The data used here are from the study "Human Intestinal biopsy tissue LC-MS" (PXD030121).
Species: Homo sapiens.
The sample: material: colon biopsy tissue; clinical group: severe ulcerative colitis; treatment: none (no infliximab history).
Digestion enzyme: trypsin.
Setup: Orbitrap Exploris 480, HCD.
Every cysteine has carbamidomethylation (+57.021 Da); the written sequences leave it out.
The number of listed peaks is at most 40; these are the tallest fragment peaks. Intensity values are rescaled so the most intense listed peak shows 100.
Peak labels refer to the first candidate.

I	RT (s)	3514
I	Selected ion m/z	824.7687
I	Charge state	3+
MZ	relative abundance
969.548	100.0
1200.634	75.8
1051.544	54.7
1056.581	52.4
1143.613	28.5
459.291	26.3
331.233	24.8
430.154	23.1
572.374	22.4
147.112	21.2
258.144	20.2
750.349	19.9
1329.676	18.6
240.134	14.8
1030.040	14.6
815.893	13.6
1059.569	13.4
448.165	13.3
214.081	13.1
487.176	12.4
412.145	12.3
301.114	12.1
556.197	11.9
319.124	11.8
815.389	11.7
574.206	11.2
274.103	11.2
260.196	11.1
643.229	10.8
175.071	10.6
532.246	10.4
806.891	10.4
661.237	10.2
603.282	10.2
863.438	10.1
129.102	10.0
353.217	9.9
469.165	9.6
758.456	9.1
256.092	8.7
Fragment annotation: 532.246 -> y5; 603.282 -> y6; 750.349 -> y7; 863.438 -> y8; 1059.569 -> y10; 1051.544 -> y19^2; 258.144 -> b3; 240.134 -> b3-H2O; 353.217 -> b4-H2O; 129.102 -> a2; 301.114 -> internal-GQD
Best match: GVTIPYRPK(+43.01)PSSSPVIFAGGQDR
Estimated confidence: speculative
Measured neutral mass: 2471.284 Da